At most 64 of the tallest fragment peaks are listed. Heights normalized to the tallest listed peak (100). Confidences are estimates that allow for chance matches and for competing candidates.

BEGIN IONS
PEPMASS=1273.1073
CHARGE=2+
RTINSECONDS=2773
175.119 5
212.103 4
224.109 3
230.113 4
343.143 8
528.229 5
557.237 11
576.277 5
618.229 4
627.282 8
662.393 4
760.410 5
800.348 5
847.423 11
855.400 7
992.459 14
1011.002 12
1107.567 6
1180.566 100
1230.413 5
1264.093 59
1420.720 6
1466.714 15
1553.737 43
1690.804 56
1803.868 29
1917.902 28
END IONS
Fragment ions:
m/z 175.119: y1
m/z 576.277: y6
m/z 847.423: y9
m/z 1107.567: y11
m/z 1466.714: y14
m/z 1553.737: y15
m/z 1690.804: y16
m/z 1803.868: y17
m/z 1180.566: y22(2+)
m/z 528.229: b5
m/z 627.282: b6
m/z 855.400: b8
m/z 992.459: b9
m/z 1264.093: precursor-18(2+)
m/z 212.103: PN internal
m/z 343.143: PNM internal
m/z 557.237: PNMVD internal
Suggested sequence: NAPNMVDIHSTEEFLSALSGAGER (confidence 0.90)
PTMs: none | Monoisotopic mass: 2544.1915 Da | Intensity explained: 84% | Bond coverage: 11 of 23 | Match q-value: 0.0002 | Precursor neutral mass: 2544.200 Da | Order taken from the database: N1-A2, P3-M5, T11-E13, F14-L15, S16-L18, S19-E23

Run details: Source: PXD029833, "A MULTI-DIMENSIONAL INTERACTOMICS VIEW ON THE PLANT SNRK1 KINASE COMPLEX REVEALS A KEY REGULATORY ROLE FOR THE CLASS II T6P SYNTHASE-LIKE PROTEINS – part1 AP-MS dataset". Source species: Arabidopsis thaliana. The protease here was trypsin.